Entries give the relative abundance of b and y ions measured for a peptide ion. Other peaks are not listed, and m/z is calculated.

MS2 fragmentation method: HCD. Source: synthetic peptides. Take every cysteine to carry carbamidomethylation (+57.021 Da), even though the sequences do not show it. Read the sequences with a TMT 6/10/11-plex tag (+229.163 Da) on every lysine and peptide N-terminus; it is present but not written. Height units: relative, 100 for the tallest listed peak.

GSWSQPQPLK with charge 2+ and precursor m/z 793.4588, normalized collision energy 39
```text
> 287.192 ... 14 = b1
> 374.224 ... 32 = b2
> 376.276 ... 58 = y1
> 489.360 ... 6 = y2
> 560.303 ... 23 = b3
> 586.413 ... 100 = y3
> 647.335 ... 32 = b4
> 714.471 ... 4 = y4
> 775.394 ... 53 = b5
> 811.524 ... 41 = y5
> 872.446 ... 3 = b6
> 939.582 ... 1 = y6
> 1000.505 ... 13 = b7
> 1026.615 ... 4 = y7
> 1210.642 ... 2 = b9
```

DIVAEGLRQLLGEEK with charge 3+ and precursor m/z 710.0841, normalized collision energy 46
```text
> 253.163 ... 6 = y2(2+)
> 345.197 ... 100 = b1
> 346.195 ... 16 = y4(2+)
> 376.276 ... 26 = y1
> 458.281 ... 47 = b2
> 459.279 ... 11 = y6(2+)
> 505.318 ... 16 = y2
> 542.322 ... 6 = b8(2+)
> 557.350 ... 45 = b3
> 606.351 ... 2 = b9(2+)
> 628.387 ... 31 = b4
> 634.361 ... 5 = y3
> 662.893 ... 1 = b10(2+)
> 686.411 ... 6 = y10(2+)
> 691.382 ... 28 = y4
> 747.946 ... 1 = b12(2+)
> 757.429 ... 20 = b5
> 786.451 ... 3 = y12(2+)
> 804.466 ... 13 = y5
> 812.467 ... 1 = b13(2+)
> 814.451 ... 27 = b6
> 835.986 ... 1 = y13(2+)
> 892.528 ... 2 = y14(2+)
> 917.551 ... 5 = y6
> 927.535 ... 8 = b7
> 1045.609 ... 2 = y7
> 1083.636 ... 1 = b8
```

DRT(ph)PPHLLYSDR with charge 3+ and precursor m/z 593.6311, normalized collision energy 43
```text
> 175.119 ... 100 = y1
> 251.153 ... 35 = b2(2+)
> 290.146 ... 5 = y2
> 341.660 ... 4 = b3(2+)
> 345.197 ... 29 = b1
> 377.178 ... 7 = y3
> 452.238 ... 15 = y7(2+)
> 501.298 ... 16 = b2
> 507.242 ... 3 = b6(2+)
> 540.241 ... 28 = y4
> 549.291 ... 11 = y9(2+)
> 653.325 ... 56 = y5
> 766.409 ... 47 = y6
> 903.468 ... 16 = y7
> 1000.521 ... 21 = y8
> 1097.574 ... 18 = y9
```

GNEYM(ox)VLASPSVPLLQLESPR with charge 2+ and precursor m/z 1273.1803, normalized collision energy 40
```text
> 175.119 ... 21 = y1
> 272.172 ... 25 = y2
> 287.192 ... 15 = b1
> 359.204 ... 39 = y3
> 401.235 ... 30 = b2
> 488.246 ... 5 = y4
> 530.277 ... 100 = b3
> 601.330 ... 9 = y5
> 693.341 ... 88 = b4
> 729.389 ... 13 = y6
> 840.376 ... 32 = b5
> 842.473 ... 12 = y7
> 939.444 ... 20 = b6
> 955.557 ... 4 = y8
> 1052.610 ... 67 = y9
> 1123.566 ... 13 = b8
> 1151.678 ... 10 = y10
> 1210.598 ... 12 = b9
> 1238.710 ... 9 = y11
> 1335.763 ... 87 = y12
> 1394.682 ... 4 = b11
> 1422.795 ... 58 = y13
> 1493.832 ... 53 = y14
> 1606.916 ... 40 = y15
> 1705.985 ... 18 = y16
```

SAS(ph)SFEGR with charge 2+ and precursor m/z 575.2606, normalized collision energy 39
```text
> 175.119 ... 55 = y1
> 232.140 ... 100 = y2
> 317.202 ... 22 = b1
> 361.183 ... 7 = y3
> 388.239 ... 14 = b2
> 508.251 ... 9 = y4
> 595.283 ... 15 = y5
```

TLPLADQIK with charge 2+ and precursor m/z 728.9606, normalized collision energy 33
```text
> 331.218 ... 54 = b1
> 376.276 ... 36 = y1
> 444.302 ... 81 = b2
> 489.360 ... 13 = y2
> 507.313 ... 11 = y7(2+)
> 541.355 ... 3 = b3
> 563.855 ... 6 = y8(2+)
> 617.418 ... 50 = y3
> 654.439 ... 14 = b4
> 725.476 ... 11 = b5
> 732.445 ... 18 = y4
> 803.482 ... 19 = y5
> 840.503 ... 39 = b6
> 916.567 ... 6 = y6
> 968.561 ... 15 = b7
> 1013.619 ... 100 = y7
> 1081.646 ... 11 = b8
> 1126.703 ... 19 = y8
```

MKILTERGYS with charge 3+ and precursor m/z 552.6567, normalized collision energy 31
```text
> 106.050 ... 29 = y1
> 269.113 ... 28 = y2
> 359.738 ... 69 = b2(2+)
> 361.211 ... 19 = b1
> 416.280 ... 81 = b3(2+)
> 472.822 ... 74 = b4(2+)
> 482.236 ... 39 = y4
> 523.346 ... 50 = b5(2+)
> 587.867 ... 100 = b6(2+)
> 648.380 ... 43 = y9(2+)
> 712.326 ... 24 = y6
> 825.410 ... 25 = y7
> 938.494 ... 22 = y8
```

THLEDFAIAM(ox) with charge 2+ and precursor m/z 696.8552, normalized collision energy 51
```text
> 166.053 ... 34 = y1
> 237.090 ... 12 = y2
> 331.218 ... 29 = b1
> 413.219 ... 24 = b5(2+)
> 468.277 ... 100 = b2
> 581.361 ... 13 = b3
> 710.403 ... 8 = b4
> 825.430 ... 30 = b5
> 972.499 ... 2 = b6
```

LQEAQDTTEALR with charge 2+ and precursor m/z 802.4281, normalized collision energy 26
```text
> 175.119 ... 49 = y1
> 288.203 ... 4 = y2
> 343.254 ... 55 = b1
> 359.240 ... 38 = y3
> 471.313 ... 29 = b2
> 488.283 ... 4 = y4
> 589.330 ... 5 = y5
> 600.355 ... 38 = b3
> 671.393 ... 17 = b4
> 690.378 ... 100 = y6
> 799.451 ... 15 = b5
> 805.405 ... 9 = y7
> 914.478 ... 86 = b6
> 933.464 ... 10 = y8
> 1004.501 ... 33 = y9
> 1015.526 ... 9 = b7
> 1133.543 ... 17 = y10
> 1245.616 ... 27 = b9
> 1261.602 ... 34 = y11
> 1316.653 ... 16 = b10
> 1429.737 ... 16 = b11
```

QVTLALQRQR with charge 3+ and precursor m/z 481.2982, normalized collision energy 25
```text
> 175.119 ... 62 = y1
> 230.143 ... 5 = y3(2+)
> 294.172 ... 5 = y4(2+)
> 303.178 ... 20 = y2
> 358.229 ... 17 = b1
> 386.233 ... 11 = y6(2+)
> 457.297 ... 36 = b2
> 459.279 ... 16 = y3
> 493.299 ... 9 = y8(2+)
> 542.833 ... 35 = y9(2+)
> 558.345 ... 57 = b3
> 587.337 ... 10 = y4
> 634.388 ... 100 = b9(2+)
> 671.429 ... 62 = b4
> 700.421 ... 5 = y5
> 742.466 ... 76 = b5
> 855.550 ... 10 = b6
```

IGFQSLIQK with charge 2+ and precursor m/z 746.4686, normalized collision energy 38
```text
> 343.254 ... 89 = b1
> 376.276 ... 93 = y1
> 400.276 ... 57 = b2
> 504.334 ... 100 = y2
> 547.344 ... 47 = b3
> 617.418 ... 63 = y3
> 675.403 ... 50 = b4
> 730.502 ... 26 = y4
> 762.435 ... 62 = b5
> 817.534 ... 48 = y5
> 875.519 ... 71 = b6
> 945.593 ... 25 = y6
> 988.603 ... 52 = b7
> 1092.661 ... 11 = y7
> 1116.661 ... 23 = b8
> 1149.683 ... 54 = y8
```

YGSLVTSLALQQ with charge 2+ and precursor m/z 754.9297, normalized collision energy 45
```text
> 147.076 ... 11 = y1
> 393.234 ... 9 = b1
> 450.255 ... 10 = b2
> 537.287 ... 42 = b3
> 650.371 ... 100 = b4
> 749.440 ... 38 = b5
> 850.487 ... 19 = b6
> 937.519 ... 18 = b7
> 1050.603 ... 5 = b8
```

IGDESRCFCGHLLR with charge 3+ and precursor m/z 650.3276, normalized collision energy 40
```text
> 175.119 ... 100 = y1
> 269.677 ... 2 = y4(2+)
> 288.203 ... 13 = y2
> 343.254 ... 18 = b1
> 400.276 ... 7 = b2
> 401.287 ... 11 = y3
> 444.243 ... 5 = b6(2+)
> 515.303 ... 52 = b3
> 524.258 ... 4 = b7(2+)
> 538.346 ... 8 = y4
> 595.367 ... 18 = y5
> 597.792 ... 4 = b8(2+)
> 644.345 ... 21 = b4
> 653.319 ... 15 = y10(2+)
> 677.808 ... 7 = b9(2+)
> 706.318 ... 19 = b10(2+)
> 717.840 ... 10 = y11(2+)
> 731.377 ... 9 = b5
> 755.398 ... 17 = y6
> 774.848 ... 10 = b11(2+)
> 775.354 ... 20 = y12(2+)
> 803.864 ... 5 = y13(2+)
> 887.932 ... 6 = b13(2+)
> 902.466 ... 16 = y7
> 1062.497 ... 11 = y8
```

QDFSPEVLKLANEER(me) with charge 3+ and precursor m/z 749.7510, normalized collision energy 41
```text
> 120.081 ... 12 = imm(F)
> 189.135 ... 100 = y1
> 318.177 ... 74 = y2
> 358.229 ... 36 = b1
> 447.220 ... 6 = y3
> 473.256 ... 92 = b2
> 551.825 ... 4 = y7(2+)
> 561.263 ... 8 = y4
> 608.367 ... 5 = y8(2+)
> 620.324 ... 26 = b3
> 632.300 ... 15 = y5
> 657.901 ... 7 = y9(2+)
> 707.356 ... 39 = b4
> 745.384 ... 14 = y6
> 751.935 ... 15 = b9(2+)
> 770.948 ... 12 = y11(2+)
> 808.477 ... 6 = b10(2+)
> 814.464 ... 6 = y12(2+)
> 843.995 ... 3 = b11(2+)
> 887.999 ... 6 = y13(2+)
> 901.017 ... 3 = b12(2+)
> 933.452 ... 21 = b6
> 945.512 ... 4 = y14(2+)
> 965.538 ... 3 = b13(2+)
> 1030.059 ... 2 = b14(2+)
> 1032.520 ... 10 = b7
> 1102.642 ... 5 = y7
> 1145.604 ... 7 = b8
> 1215.726 ... 6 = y8
> 1314.794 ... 2 = y9
> 1443.837 ... 2 = y10
> 1540.890 ... 5 = y11
> 1627.922 ... 1 = y12
```